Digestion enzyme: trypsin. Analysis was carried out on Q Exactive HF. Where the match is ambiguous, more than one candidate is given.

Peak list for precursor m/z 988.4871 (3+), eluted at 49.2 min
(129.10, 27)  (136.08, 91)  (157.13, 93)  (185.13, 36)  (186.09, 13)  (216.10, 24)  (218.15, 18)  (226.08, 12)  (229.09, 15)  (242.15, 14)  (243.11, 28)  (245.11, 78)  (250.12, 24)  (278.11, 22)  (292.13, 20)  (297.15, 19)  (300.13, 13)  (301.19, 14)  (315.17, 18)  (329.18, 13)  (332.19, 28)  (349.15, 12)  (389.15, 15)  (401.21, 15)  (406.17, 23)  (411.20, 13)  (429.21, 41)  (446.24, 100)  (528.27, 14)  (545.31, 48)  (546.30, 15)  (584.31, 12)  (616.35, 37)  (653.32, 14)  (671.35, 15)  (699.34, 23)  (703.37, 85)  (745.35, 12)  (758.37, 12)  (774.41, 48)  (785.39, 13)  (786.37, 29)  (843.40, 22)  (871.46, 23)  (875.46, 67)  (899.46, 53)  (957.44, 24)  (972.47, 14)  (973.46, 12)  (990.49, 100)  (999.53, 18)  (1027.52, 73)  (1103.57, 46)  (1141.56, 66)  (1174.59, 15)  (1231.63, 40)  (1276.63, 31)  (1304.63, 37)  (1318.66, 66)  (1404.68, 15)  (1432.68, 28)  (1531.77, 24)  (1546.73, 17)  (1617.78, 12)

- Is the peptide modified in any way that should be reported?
  No, nothing to report.

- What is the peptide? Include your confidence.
  AIGDARDSLQNYQGGVSGAIDTASAVNNAK
Assignment confidence: very strong

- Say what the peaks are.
  218.15 is y2, 332.19 is y3, 446.24 is y4, 545.31 is y5, 616.35 is y6, 703.37 is y7, 774.41 is y8, 875.46 is y9, 990.49 is y10, 1103.57 is y11, 1231.63 is y13, 1318.66 is y14, 1531.77 is y17, 185.13 is b2, 242.15 is b3, 584.31 is b6, 699.34 is b7, 786.37 is b8, 899.46 is b9, 1027.52 is b10, 1141.56 is b11, 1304.63 is b12, 1432.68 is b13, 745.35 is b14(2+), 1546.73 is b15, 129.10 is y1-H2O, 315.17 is y3-NH3, 429.21 is y4-NH3, 528.27 is y5-NH3, 972.47 is y10-H2O, 973.46 is y10-NH3, 157.13 is a2, 671.35 is a7, 871.46 is a9, 999.53 is a10, 1276.63 is a12, 186.09 is QG internal, 216.10 is SGA internal, 229.09 is NN internal, 243.11 is QN internal, 250.12 is NY-CO internal, 278.11 is NY internal, 292.13 is YQ internal, 300.13 is NNA internal, 329.18 is SLQ internal, 349.15 is YQG internal, 406.17 is QNY internal, 136.08 is Imm-Y

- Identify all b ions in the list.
  b2, b3, b6, b7, b8, b9, b10, b11, b12, b13, b14 and b15.

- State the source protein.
  Hydrophobic surface binding protein A (NFIA_004090, A1DK14, Neosartorya fischeri), residues 36 to 65.